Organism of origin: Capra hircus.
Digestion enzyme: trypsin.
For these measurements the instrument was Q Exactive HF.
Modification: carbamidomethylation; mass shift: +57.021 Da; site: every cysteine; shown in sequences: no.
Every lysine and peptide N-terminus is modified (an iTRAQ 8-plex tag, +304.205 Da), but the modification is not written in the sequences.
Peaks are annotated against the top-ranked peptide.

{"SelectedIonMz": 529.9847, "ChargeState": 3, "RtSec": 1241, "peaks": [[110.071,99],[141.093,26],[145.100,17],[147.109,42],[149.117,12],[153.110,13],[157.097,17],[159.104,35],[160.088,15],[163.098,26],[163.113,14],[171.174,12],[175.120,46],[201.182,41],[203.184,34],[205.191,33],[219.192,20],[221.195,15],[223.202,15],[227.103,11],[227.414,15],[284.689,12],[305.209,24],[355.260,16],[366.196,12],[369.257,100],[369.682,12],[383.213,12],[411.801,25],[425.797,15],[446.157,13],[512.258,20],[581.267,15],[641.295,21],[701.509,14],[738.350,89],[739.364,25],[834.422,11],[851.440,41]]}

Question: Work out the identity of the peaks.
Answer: 175.120 is y1+, 383.213 is y3+, 512.258 is y4+, 641.295 is y5+, 738.350 is y6+, 369.682 is y6++, 851.440 is y7+, 369.257 is b1++, 425.797 is b2++, 834.422 is y7-NH3+, 227.103 is int. PE, 110.071 is H immonium, 305.209 is tag ion

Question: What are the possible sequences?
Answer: KLPEEHAR
Est. probability: 0.99
Other candidates: none

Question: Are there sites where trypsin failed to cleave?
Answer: Missed sites: 1, after K1.

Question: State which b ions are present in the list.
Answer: b1 and b2.

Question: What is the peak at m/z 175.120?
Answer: Identity of m/z 175.120: y1+ - the last residue (R), charge 1+.